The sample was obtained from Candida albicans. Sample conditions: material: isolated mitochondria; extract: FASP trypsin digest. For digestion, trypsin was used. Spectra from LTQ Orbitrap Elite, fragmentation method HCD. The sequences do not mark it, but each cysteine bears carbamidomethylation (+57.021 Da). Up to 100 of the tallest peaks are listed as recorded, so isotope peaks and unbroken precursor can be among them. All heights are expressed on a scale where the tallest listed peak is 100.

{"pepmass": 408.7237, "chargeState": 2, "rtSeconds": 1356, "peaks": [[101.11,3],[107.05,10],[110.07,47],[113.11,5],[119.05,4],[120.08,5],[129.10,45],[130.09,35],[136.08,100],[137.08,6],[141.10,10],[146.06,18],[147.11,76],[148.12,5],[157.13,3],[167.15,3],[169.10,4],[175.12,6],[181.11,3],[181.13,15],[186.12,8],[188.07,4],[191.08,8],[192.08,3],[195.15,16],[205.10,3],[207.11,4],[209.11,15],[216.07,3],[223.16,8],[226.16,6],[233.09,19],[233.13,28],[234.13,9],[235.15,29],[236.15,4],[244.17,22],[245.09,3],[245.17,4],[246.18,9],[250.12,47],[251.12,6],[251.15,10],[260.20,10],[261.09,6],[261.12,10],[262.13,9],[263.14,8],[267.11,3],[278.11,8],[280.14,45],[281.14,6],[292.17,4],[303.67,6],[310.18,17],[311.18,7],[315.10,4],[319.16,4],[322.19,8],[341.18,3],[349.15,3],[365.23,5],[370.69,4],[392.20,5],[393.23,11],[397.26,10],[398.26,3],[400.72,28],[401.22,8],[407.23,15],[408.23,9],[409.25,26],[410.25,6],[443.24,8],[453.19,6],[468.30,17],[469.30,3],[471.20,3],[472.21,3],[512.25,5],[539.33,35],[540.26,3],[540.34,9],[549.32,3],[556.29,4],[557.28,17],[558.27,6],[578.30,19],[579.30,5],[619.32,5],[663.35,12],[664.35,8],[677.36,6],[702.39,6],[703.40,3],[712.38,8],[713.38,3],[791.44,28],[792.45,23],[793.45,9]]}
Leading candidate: NYAAHIK (99%)
PTMs: none
Elemental formula: C37H57N11O10
Calculated mass: 815.4290 Da
Error: +4.7 ppm
Cleavages seen: 6 of 6
Organism: Candida albicans
Order not shown by the fragments: none
Peak labels:
y1: 147.11
y2: 260.20
y3: 397.26
y4: 468.30
y5: 539.33
y6: 702.39
b2: 278.11
b3: 349.15
y1-H2O: 129.10
y1-NH3: 130.09
b2-NH3: 261.09
a2: 250.12
internal AAH: 280.14
internal AHI: 322.19
internal AAHI: 393.23
immonium K: 101.11
immonium H: 110.07
immonium Y: 136.08
immonium Y isotope: 137.08
y1 isotope: 148.12
a2 isotope: 251.12
internal AAH isotope: 281.14
y3 isotope: 398.26
y4 isotope: 469.30
y5 isotope: 540.34
y6 isotope: 703.40